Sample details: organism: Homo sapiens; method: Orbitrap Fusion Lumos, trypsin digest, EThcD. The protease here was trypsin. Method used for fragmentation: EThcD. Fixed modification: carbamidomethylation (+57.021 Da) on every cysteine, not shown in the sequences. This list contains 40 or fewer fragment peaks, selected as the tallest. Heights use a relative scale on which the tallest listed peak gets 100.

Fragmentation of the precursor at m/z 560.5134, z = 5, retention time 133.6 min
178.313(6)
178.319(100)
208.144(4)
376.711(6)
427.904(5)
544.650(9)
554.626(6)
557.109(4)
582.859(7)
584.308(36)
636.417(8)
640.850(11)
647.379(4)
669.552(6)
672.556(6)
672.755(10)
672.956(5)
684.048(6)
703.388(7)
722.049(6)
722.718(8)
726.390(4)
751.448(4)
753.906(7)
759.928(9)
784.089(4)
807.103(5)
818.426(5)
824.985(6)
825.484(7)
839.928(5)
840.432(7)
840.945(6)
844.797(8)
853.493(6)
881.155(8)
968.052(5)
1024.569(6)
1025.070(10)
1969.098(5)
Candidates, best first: {"HIIALADTLKAEELLGLDNETILHR": "99%"}
PTMs: none; Calculated monoisotopic mass: 2797.5338 Da; Precursor error: -1.1 ppm; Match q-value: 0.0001; Observed mass: 2797.531 Da; Residues whose order the peaks leave open: H1-I2, A4-A6, T8-A11, L17-N19, T21-H24
Peak identities: 584.31 is y(10) 2+; 640.85 is y(11) 2+ +L; 376.71 is z(6) 2+; 753.91 is z(13) 2+; 818.43 is z(14) 2+ +E; 722.05 is z(19) 3+; 807.10 is z(22) 3+ +ALA; 844.80 is z(23) 3+ +I; 703.39 is b(13) 2+; 759.93 is b(14) 2+ +L; 544.65 is b(15) 3+ +L; 636.42 is c(6); 751.45 is c(7) +D; 582.86 is c(11) 2+; 647.38 is c(12) 2+ +E; 824.99 is c(15) 2+ +ELL; 853.49 is c(16) 2+ +G; 1024.57 is c(19) 2+ +LDN; 726.39 is c(20) 3+ +E; 881.16 is c(24) 3+; 557.11 is parent-NH3 5+; 825.48 is c(15) 2+ isotope; 1025.07 is c(19) 2+ isotope